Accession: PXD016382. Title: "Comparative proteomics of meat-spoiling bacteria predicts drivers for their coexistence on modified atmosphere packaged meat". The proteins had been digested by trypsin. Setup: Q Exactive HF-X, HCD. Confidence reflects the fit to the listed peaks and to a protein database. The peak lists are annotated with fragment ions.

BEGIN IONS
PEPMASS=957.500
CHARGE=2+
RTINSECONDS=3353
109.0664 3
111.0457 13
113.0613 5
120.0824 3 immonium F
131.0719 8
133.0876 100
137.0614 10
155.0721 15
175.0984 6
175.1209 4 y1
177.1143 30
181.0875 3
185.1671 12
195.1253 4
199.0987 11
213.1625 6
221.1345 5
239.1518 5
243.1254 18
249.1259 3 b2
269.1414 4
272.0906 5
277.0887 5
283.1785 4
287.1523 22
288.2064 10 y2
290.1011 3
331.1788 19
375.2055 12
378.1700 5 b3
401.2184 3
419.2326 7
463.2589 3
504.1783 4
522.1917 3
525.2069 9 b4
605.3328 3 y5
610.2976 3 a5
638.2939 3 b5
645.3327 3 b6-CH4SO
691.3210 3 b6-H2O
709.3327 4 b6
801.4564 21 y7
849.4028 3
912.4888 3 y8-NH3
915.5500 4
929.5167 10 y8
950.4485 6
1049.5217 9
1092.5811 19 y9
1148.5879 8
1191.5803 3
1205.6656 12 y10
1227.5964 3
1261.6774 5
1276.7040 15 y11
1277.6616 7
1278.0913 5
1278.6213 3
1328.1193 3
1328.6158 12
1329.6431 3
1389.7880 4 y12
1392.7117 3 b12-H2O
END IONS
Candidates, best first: {"TFEM[+15.9949]IALYQPVTTDLR": "99%"}
Intensity explained: 25%
Bond coverage: 11 of 15
Precursor neutral mass: 1912.985 Da
Likely co-fragmented peptide: DSSMTMLVVTHEMSFAK [z=2] - 290.1011 [b3], 522.1917 [b5], 849.4028 [y7], 950.4485 [y8], 1049.5217 [y9], 1148.5879 [y10], 1261.6774 [y11]